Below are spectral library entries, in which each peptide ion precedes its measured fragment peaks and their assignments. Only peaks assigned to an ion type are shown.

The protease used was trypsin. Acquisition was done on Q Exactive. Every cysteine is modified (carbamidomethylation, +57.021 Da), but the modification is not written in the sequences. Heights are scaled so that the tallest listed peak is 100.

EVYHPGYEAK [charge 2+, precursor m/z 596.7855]
84.045 (3) [imm. E-H2O]
84.081 (18) [imm. K-NH3]
102.055 (3) [a1]
110.071 (51) [imm. H]
129.102 (21) [y1-H2O]
130.086 (12) [y1-NH3]
136.076 (21) [imm. Y]
147.113 (20) [y1]
155.082 (6) [PG internal]
200.139 (5) [y2-H2O]
201.123 (26) [a2]
211.108 (2) [b2-H2O]
218.150 (17) [y2]
221.092 (3) [GY internal]
229.119 (9) [b2]
273.135 (10) [YH-CO internal]
293.113 (2) [YE internal]
301.130 (14) [YH internal]
318.145 (9) [PGY internal]
329.182 (5) [y3-H2O]
347.193 (3) [y3]
350.134 (2) [GYE internal]
447.188 (21) [PGYE internal]
501.245 (8) [a4]
510.256 (4) [y4]
511.228 (7) [b4-H2O]
518.225 (11) [PGYEA internal]
529.242 (8) [b4]
567.278 (9) [y5]
646.317 (5) [y6-H2O]
664.331 (100) [y6]
783.379 (9) [y7-H2O]
801.389 (9) [y7]
828.372 (4) [b7-H2O]
957.407 (6) [b8-H2O]
964.459 (4) [y8]
975.421 (4) [b8]
Reliability: near certain

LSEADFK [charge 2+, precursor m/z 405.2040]
84.044 (3) [imm. E-H2O]
84.081 (10) [imm. K-NH3]
86.097 (100) [imm. L/I]
120.081 (6) [imm. F]
147.113 (6) [y1]
173.128 (13) [a2]
183.113 (8) [b2-H2O]
201.123 (3) [b2]
294.182 (5) [y2]
316.114 (3) [EAD internal]
480.246 (2) [y4]
696.320 (9) [y6]
Reliability: very likely

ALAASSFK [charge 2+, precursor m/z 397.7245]
60.045 (4) [imm. S]
84.081 (28) [imm. K-NH3]
86.097 (100) [imm. L/I]
101.108 (2) [imm. K]
120.081 (58) [imm. F]
129.102 (32) [y1-H2O]
130.086 (12) [y1-NH3]
147.113 (24) [y1]
157.134 (33) [a2]
185.128 (10) [b2]
294.181 (6) [y2]
381.214 (2) [y3]
468.246 (5) [y4]
539.284 (7) [y5]
610.319 (26) [y6]
Reliability: near certain

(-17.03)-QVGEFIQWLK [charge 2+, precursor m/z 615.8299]
86.095 (57) [imm. L/I]
101.071 (4) [imm. Q]
102.055 (26) [imm. E]
120.081 (45) [imm. F]
129.102 (11) [y1-H2O]
130.087 (19) [y1-NH3]
147.113 (36) [y1]
159.076 (6) [GE-CO internal]
183.113 (23) [a2]
187.071 (100) [GE internal]
211.108 (16) [b2]
242.151 (16) [IQ internal]
260.197 (21) [y2]
315.145 (4) [QW internal]
316.130 (5) [GEF-H2O internal]
334.140 (16) [GEF internal]
389.219 (19) [FIQ internal]
397.171 (33) [b4]
428.230 (21) [IQW internal]
446.277 (36) [y3]
544.242 (6) [b5]
556.324 (19) [y4-H2O]
557.311 (29) [y4-NH3]
574.332 (29) [y4]
575.295 (7) [FIQW internal]
687.417 (32) [y5]
834.489 (31) [y6]
Reliability: near certain

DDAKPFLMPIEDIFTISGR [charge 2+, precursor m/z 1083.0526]
175.119 (13) [y1]
200.139 (7) [AK internal]
217.134 (2) [PF-CO internal]
231.062 (6) [b2]
243.136 (1) [IE internal]
245.129 (9) [PF internal]
302.099 (1) [b3]
319.173 (2) [y3]
358.212 (16) [PFL internal]
412.183 (1) [b4-H2O]
527.249 (1) [b5]
533.306 (2) [y5]
680.374 (2) [y6]
787.399 (2) [b7]
793.460 (19) [y7]
908.482 (2) [y8]
1037.531 (6) [y9]
1247.664 (100) [y11]
1378.712 (33) [y12]
1491.790 (6) [y13]
1492.781 (10) [y13 M+1]
1735.910 (98) [y15]
Reliability: very likely